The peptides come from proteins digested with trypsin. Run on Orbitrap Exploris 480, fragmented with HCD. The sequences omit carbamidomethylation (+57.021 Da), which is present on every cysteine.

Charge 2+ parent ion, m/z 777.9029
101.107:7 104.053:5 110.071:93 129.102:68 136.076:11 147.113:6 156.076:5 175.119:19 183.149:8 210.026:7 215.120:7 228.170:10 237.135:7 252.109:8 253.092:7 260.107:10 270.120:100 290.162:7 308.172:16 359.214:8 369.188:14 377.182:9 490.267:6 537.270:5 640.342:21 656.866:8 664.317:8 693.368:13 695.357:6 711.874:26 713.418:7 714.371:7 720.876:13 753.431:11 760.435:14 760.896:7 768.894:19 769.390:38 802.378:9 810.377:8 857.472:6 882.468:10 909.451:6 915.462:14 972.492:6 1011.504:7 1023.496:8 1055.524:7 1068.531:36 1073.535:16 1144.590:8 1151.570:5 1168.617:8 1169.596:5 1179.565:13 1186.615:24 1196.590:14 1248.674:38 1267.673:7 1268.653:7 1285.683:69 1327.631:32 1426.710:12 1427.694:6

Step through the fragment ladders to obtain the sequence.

At charge 2+, a precursor m/z of 777.9029 gives a neutral mass of 1553.791 Da.

The y series goes from the C-terminus, and its starting value is water plus a proton (19.018):
y2 270.120: +251.102 = perhaps H + N (order unknown)
y3 369.188: +99.068 = V
y(n) 640.342: +271.154 = an unresolved gap
y(n) 753.431: +113.089 = L/I
y(n) 882.468: +129.037 = E
y(n) 1011.504: +129.036 = E
y(n) 1068.531: +57.027 = G
y(n) 1196.590: +128.059 = Q
y(n) 1327.631: +131.041 = M
y(n) 1426.710: +99.079 = V
Subtracting the last y ion from MH+: 128.09 = K

b ladder (N-terminus first), start = proton (1.007):
b2 228.170: +227.163 = perhaps K + V (order unknown)
b3 359.214: +131.044 = M
b(n) 802.378: +443.164 = an unresolved gap
b(n) 915.462: +113.084 = L/I
b(n) 972.492: +57.030 = G
b(n) 1073.535: +101.043 = T
b(n) 1186.615: +113.080 = L/I
b(n) 1285.683: +99.068 = V
From the end of the b ladder to the whole peptide (MH+, less water): 251.10 = perhaps H + N (order unknown)

The steps fix KVMQGEELGTLV{251.102}, where a mass stands for residues that they leave open. Each L may be isoleucine.

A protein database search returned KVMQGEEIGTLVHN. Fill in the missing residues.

251.102 = HN (calculated 251.102)
Whole peptide: calculated 1553.787 Da, measured 1553.791.

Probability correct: 99%
Annotated peaks: 270.120 -> y2, 110.071 -> Imm-H, 1285.683 -> b12, 769.390 -> precursor-NH3²⁺, 1068.531 -> y10, 1327.631 -> y12, 711.874 -> b13²⁺, 1186.615 -> b11, 640.342 -> y6, 768.894 -> precursor-H2O²⁺, 1073.535 -> b10, 369.188 -> y3, 915.462 -> b8, 1196.590 -> y11, 1179.565 -> y11-NH3, 1426.710 -> y13, 753.431 -> y7, 882.468 -> y8, 228.170 -> b2, 260.107 -> internal-MQ, 802.378 -> b7, 359.214 -> b3, 252.109 -> y2-H2O, 664.317 -> y12²⁺, 1268.653 -> b12-NH3, 1267.673 -> b12-H2O, 1011.504 -> y9, 101.107 -> a1, 253.092 -> y2-NH3, 237.135 -> internal-VH, 1055.524 -> b10-H2O, 972.492 -> b9, 537.270 -> b10²⁺, 104.053 -> Imm-M, 1169.596 -> b11-NH3
Probably co-isolated: SGNM(ox)QNVDWAQYK [z=2] - 147.113 -> y1, 695.357 -> y5, 810.377 -> y6, 909.451 -> y7, 1023.496 -> y8